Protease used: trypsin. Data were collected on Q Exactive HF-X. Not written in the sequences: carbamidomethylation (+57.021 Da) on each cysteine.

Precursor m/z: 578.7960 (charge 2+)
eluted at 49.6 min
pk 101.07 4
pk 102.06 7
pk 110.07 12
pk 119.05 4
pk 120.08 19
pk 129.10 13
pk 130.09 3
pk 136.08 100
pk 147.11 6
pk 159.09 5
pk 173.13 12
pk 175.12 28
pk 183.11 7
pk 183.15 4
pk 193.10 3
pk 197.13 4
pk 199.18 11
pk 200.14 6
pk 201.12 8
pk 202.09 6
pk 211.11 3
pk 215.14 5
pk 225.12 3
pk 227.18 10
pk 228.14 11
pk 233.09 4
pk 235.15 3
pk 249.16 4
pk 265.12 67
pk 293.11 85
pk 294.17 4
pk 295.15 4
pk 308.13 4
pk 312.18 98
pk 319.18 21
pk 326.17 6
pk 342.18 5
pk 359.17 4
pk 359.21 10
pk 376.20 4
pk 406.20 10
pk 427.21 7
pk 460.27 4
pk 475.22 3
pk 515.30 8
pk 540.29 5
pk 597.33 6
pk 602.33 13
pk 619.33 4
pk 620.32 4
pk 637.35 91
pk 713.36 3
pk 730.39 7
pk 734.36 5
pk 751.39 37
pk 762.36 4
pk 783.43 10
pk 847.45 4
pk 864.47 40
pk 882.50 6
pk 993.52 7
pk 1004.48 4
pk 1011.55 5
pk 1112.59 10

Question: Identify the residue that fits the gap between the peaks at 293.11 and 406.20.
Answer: The difference is 113.09, which corresponds to leucine or isoleucine (L/I), residue mass 113.08.

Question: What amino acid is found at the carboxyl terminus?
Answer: R, that is, arginine.

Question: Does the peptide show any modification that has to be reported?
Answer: The answer is no.

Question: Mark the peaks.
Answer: y1 +R 175.12, y2 +H 312.18, y3 +D 427.21, y4 +L 540.29, y5 +P 637.35, y5++ 319.18, y6 +N 751.39, y6++ 376.20, y7 +L 864.47, y8 +E 993.52, b2 +YE 293.11, b3 +L 406.20, b6 +NPL 730.39, y2-H2O 294.17, y2-NH3 295.15, y5-H2O 619.33, y5-NH3 620.32, y6-NH3 734.36, y7-NH3 847.45, a2 265.12, int(LN-CO) 200.14, int(LN) 228.14, int(PLD) 326.17, immonium E 102.06, immonium H 110.07, immonium Y 136.08

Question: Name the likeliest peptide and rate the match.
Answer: YELNPLDHR (0.99)